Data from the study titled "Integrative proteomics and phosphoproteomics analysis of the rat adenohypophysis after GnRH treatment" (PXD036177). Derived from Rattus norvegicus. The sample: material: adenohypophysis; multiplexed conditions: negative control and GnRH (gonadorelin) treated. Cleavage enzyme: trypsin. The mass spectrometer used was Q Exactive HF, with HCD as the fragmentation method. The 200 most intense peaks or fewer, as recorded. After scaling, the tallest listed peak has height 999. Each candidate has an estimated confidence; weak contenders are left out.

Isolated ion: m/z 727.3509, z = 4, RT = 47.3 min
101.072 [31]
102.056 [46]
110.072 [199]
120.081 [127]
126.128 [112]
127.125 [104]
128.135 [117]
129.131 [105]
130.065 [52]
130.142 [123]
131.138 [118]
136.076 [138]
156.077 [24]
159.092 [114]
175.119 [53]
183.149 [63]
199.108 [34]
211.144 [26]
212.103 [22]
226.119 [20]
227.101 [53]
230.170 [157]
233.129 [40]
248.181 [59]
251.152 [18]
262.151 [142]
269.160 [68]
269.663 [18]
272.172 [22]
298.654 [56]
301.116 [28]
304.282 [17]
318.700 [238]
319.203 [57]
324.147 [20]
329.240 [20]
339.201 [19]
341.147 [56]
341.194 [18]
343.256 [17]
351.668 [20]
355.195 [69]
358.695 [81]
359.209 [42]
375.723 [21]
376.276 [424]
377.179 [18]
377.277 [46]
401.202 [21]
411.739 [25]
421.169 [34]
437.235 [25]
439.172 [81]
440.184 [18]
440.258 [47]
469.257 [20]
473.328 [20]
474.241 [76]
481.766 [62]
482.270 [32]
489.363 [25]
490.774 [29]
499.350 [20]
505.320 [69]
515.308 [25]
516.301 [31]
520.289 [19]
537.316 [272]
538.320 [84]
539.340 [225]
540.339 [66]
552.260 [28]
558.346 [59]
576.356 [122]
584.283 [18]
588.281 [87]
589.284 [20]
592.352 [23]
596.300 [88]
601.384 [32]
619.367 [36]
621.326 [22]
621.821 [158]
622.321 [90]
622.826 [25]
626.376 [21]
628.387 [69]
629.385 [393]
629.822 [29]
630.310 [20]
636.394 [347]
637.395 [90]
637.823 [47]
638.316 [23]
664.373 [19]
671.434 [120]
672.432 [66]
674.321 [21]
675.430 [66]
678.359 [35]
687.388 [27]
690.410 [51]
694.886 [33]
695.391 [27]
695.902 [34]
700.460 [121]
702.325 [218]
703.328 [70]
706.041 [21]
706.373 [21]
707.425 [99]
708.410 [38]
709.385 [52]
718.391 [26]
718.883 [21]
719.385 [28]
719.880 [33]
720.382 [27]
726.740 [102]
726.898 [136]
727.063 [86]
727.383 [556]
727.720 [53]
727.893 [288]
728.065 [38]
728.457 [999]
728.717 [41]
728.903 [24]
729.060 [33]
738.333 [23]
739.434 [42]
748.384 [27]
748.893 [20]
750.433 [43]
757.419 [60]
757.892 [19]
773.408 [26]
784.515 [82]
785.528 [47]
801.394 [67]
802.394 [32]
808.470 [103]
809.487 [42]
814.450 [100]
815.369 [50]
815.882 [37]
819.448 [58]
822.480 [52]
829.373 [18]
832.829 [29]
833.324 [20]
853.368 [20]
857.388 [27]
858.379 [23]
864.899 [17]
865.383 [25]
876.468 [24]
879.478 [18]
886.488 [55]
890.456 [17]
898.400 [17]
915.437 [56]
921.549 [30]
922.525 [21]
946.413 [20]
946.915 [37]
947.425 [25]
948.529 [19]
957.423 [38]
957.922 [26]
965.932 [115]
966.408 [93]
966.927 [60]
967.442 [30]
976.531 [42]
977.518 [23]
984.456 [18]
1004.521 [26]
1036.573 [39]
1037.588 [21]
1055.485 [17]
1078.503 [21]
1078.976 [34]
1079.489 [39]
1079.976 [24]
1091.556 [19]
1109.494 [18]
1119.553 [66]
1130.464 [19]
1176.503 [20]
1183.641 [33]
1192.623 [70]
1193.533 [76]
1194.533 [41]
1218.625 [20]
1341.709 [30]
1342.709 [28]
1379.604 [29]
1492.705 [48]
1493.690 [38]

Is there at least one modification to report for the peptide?
Yes, it has a TMT 6/10/11-plex tag on the N-terminus, deamidation on N2 and a TMT 6/10/11-plex tag on K19.

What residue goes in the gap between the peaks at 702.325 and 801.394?
The interval measures 99.069 and matches valine (V), residue mass 99.068.

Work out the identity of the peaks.
y1	376.276
y2	539.340
y3	636.394
y3++	318.700
y4	750.433
y4++	375.723
y5	879.478
y6	976.531
y7	1091.556
b1	359.209
b2	474.241
b3	588.281
b4	702.325
b5	801.394
b6	915.437
b7	1078.503
b8	1193.533
b9	1379.604
b10	1492.705
b11++	815.369
b13++	965.932
b15++	1078.976
y3-NH3	619.367
y8-H2O++	630.310
b6-NH3	898.400
b8-NH3	1176.503
b13-NH3++	957.423
internal PEN	341.147
internal VNY	377.179
internal HWD	439.172
internal DWIH	552.260
immonium E	102.056
immonium H	110.072
immonium Y	136.076
immonium W	159.092
whole tag	230.170
reporter	126.128
reporter	127.125
reporter	128.135
reporter	129.131
reporter	130.142
reporter	131.138
y3++ iso1	319.203
y1 iso1	377.277
y2 iso1	540.339
b3 iso1	589.284
y3 iso1	637.395
b4 iso1	703.328
b5 iso1	802.394
b13-NH3++ iso1	957.922
b8 iso1	1194.533

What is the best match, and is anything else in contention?
1. (tmt)-EN(deam)NNVNYDWIHWDPENPYK(tmt), 0.95